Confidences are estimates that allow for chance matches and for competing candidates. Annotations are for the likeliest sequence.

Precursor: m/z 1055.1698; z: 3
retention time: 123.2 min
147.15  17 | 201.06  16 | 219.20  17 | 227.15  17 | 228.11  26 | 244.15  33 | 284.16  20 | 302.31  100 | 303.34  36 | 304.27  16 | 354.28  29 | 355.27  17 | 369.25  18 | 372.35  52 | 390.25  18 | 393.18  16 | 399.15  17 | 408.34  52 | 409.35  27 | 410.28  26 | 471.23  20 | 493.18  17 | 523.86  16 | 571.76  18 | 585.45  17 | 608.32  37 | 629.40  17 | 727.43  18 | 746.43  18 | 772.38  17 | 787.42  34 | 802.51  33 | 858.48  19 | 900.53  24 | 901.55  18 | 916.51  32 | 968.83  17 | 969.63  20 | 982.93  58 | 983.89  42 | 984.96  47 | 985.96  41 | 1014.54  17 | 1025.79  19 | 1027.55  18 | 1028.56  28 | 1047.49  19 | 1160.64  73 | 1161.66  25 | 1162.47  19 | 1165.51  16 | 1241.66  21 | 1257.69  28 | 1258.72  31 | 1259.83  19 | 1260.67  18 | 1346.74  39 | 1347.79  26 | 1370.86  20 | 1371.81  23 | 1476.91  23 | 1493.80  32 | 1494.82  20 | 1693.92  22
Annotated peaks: y1 = 147.15 | b2-NH3 = 227.15 | b2 = 244.15 | y3-NH3 = 302.31 | y4-H2O = 372.35 | y4 = 390.25 | y6 = 608.32 | y7-H2O = 727.43 | b7 = 787.42 | y8 = 802.51 | b8 = 900.53 | b8 13C = 901.55 | y9 = 916.51 | b27+++ = 982.93 | y10-H2O = 1027.55 | b9 or y10-NH3 = 1028.56 | y11 = 1160.64 | y11 13C = 1161.66 | y12-H2O or b11-NH3 = 1241.66 | b11 = 1258.72 | b11 13C = 1259.83 | y13 = 1346.74 | b12 = 1371.81 | y14 = 1493.80 | y14 13C = 1494.82 | y16 = 1693.92
Shortlist:
- KDPEGLFLQDN[Deamidated]IVAEFSVDENGHMSATAK (0.45)
- KDPEGLFLQDNIVAEFSVDENGHMSATAK selected as M+1 (0.15)
- something else (0.40)
Measured neutral mass: 3162.488 Da

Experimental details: Protease used: trypsin. Fragment ions were generated by HCD. MS2 resolution: low (0.5 m/z tolerance).